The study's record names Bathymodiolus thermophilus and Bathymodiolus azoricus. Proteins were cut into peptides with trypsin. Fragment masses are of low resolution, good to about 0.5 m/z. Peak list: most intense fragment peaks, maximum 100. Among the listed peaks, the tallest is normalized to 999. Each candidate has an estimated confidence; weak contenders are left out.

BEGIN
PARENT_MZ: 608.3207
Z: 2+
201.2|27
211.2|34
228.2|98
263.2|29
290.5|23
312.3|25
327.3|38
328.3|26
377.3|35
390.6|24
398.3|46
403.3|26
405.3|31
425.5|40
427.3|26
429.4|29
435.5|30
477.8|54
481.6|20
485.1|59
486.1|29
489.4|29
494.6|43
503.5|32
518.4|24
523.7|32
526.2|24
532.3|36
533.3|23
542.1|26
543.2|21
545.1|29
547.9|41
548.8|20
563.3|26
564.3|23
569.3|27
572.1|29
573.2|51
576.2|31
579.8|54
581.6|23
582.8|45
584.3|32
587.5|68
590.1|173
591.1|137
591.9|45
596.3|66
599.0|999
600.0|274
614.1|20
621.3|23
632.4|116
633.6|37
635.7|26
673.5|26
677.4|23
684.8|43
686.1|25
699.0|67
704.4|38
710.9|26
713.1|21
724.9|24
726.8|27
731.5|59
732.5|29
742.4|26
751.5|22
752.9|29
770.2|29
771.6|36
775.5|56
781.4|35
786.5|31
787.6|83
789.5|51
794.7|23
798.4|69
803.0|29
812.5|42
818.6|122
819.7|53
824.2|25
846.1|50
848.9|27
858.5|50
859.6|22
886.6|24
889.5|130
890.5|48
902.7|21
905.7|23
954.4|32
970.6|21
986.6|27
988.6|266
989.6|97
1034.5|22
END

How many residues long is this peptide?
11 residues.

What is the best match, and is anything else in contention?
VQVASVNLDDR (0.99)

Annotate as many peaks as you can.
b2-NH3+	211.2
b2+	228.2
b3+	327.3
b4+	398.3
y3+	405.3
y4+	518.4
b6+	584.3
precursor-H2O++	599.0
y5+	632.4
y6+	731.5
y6+ 13C	732.5
y7+	818.6
y7+ 13C	819.7
y8+	889.5
y8+ 13C	890.5
y9+	988.6
y9+ 13C	989.6

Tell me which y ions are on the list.
y3, y4, y5, y6, y7, y8 and y9.

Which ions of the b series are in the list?
b2, b3, b4 and b6.

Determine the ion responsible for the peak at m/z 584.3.
The identity of the m/z 584.3 peak is b6+: the first 6 residues (VQVASV), charge 1+.